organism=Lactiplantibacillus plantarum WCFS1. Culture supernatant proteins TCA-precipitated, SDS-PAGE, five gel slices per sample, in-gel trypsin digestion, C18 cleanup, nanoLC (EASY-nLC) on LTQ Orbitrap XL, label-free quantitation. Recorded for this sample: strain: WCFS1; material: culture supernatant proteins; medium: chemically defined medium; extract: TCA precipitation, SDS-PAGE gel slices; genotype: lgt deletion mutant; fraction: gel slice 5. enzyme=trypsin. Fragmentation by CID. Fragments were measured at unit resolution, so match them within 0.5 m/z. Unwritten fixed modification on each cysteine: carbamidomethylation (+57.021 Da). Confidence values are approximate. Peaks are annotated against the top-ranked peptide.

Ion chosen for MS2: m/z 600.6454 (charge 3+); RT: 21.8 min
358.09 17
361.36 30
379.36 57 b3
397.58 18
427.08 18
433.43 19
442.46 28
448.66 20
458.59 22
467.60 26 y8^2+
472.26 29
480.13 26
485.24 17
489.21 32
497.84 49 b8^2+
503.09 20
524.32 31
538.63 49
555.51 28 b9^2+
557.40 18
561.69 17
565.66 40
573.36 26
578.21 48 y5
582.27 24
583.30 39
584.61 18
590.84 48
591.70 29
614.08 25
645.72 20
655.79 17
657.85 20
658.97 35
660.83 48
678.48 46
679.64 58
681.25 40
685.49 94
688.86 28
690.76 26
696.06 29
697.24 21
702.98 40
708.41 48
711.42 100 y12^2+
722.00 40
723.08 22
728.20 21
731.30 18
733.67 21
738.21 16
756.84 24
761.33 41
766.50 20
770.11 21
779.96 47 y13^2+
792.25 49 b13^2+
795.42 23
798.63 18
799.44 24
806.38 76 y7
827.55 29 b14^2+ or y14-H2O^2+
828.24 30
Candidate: KLHPDQFQDLNM(ox)VAK (high, 99%)
PTMs: oxidation on M12
Formula: C79H126N22O24S
Calculated monoisotopic mass: 1798.9036 Da
Mass error: +6.0 ppm
Cleavages seen: 7 of 14
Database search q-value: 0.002
From protein: Iron chelatin ABC transporter, substrate binding protein (fecB, F9UNL3)
Location: 313-327
Observed mass: 1798.914 Da
Residues whose order the peaks leave open: K1-L2, P4-F7, N11-V13, A14-K15